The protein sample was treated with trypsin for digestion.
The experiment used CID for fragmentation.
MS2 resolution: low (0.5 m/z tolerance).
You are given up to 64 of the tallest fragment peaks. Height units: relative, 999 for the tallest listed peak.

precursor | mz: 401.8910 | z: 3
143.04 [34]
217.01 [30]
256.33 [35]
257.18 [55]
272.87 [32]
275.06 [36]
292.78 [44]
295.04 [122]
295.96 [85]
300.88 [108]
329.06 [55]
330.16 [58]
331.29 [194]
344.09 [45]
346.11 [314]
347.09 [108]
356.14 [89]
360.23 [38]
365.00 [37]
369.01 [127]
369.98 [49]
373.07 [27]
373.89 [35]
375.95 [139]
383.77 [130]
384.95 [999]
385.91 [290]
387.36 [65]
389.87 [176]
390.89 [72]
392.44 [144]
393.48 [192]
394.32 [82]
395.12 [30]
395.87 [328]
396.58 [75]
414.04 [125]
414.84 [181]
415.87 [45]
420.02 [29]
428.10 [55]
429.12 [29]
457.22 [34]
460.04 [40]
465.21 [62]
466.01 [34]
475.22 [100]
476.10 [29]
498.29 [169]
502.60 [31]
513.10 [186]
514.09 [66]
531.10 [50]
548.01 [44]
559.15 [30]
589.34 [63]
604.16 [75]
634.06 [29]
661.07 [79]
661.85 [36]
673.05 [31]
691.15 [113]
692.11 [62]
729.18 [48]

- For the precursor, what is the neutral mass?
  Neutral mass = 3 × (m/z − 1.00728) = 1202.651 Da.

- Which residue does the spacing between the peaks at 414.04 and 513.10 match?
  The residue mass of valine (V) is 99.07, which matches the gap of 99.06.

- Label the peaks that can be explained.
  y3 +GAK (275.06), y4 +T (375.95), y5 +V (475.22), y6 +E (604.16), y7 +S (691.15), y7(2+) (346.11), b4 (414.04), b5 +V (513.10), b6(2+) +S (300.88), b7 +E (729.18), b7(2+) (365.00), b8(2+) +V (414.84), b9(2+) +T (465.21), b7-H2O(2+) (356.14), y5 isotope (476.10), b5 isotope (514.09), y7 isotope (692.11)

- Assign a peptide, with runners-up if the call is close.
  KGEVVSEVTGAK
P(correct): 98%

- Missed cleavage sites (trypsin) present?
  1: after K1.